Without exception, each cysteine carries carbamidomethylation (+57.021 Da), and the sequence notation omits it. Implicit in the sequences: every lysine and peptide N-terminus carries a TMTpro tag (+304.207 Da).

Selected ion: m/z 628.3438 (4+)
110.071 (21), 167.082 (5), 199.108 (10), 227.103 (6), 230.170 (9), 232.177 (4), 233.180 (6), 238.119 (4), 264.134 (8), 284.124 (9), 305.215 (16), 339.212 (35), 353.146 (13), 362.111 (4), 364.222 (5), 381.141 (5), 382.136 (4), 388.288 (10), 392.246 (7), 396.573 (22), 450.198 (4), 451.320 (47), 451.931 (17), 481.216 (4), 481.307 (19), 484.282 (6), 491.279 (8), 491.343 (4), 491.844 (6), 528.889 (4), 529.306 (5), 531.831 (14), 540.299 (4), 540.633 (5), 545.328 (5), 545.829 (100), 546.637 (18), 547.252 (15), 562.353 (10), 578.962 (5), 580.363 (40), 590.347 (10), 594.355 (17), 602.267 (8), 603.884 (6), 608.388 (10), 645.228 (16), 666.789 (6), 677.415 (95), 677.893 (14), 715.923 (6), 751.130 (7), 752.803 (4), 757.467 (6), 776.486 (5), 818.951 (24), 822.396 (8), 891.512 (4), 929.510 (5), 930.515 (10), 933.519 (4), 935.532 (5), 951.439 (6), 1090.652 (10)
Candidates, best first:
1. SHKEPPS(ph)PADVPEK (0.99)
Modified residues: phosphorylation on S7
Formula: C90[13C]21H180N21[15N]6O35P
Theoretical neutral mass: 2509.3399 Da
Error: +2.4 ppm
Matched intensity: 64%
Bond coverage: 10 of 13
Source protein: Phosphofurin acidic cluster sorting protein 2 (PACS2, Q86VP3)
Protein's organism: Homo sapiens
Measured neutral mass: 2509.346 Da
Assignments:
110.071 immonium H
199.108 int. EP-28
227.103 int. EP
284.124 int. PAD
305.215 whole tag
339.212 y(3)^2
362.111 int. PPS(ph)
364.222 b(4)^3
392.246 b(1)
396.573 b(5)^3
451.320 y(1)
481.307 b(3)^2
529.306 b(2)
545.829 b(4)^2
562.353 y(2)-18
578.962 b(10)^3
580.363 y(2)
594.355 b(5)^2
645.228 int. PPS(ph)PAD
677.415 y(3)
776.486 y(4)
818.951 b(10)-98^2
891.512 y(5)
1090.652 b(4)

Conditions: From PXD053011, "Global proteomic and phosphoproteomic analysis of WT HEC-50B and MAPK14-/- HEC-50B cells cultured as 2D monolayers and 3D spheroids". The sample analysed here came from Homo sapiens. The study asks how 3D spheroid culture, which mimics malignant peritoneal effusion, changes the proteome and phosphoproteome of high grade endometrial carcinoma cells, and whether the kinase MAPK14 (p38a) is needed for these changes. Wild type and MAPK14 knockout HEC-50B cells were grown as 2D monolayers or 3D spheroids for 12 days in biological triplicate, then TMTpro 16plex labelled and pooled. These runs are the phosphopeptide-enriched fractions of the pooled plex. Experimental condition: strain: HEC-50B; material: cells; time: 12 days culture; extract: phosphopeptides (Fe-NTA enrichment); mixed conditions: wild type and MAPK14 knockout, 2D monolayer and 3D spheroid; fraction: 4. Proteolysis: trypsin. The instrument was Orbitrap Exploris 480, and the fragmentation method was HCD.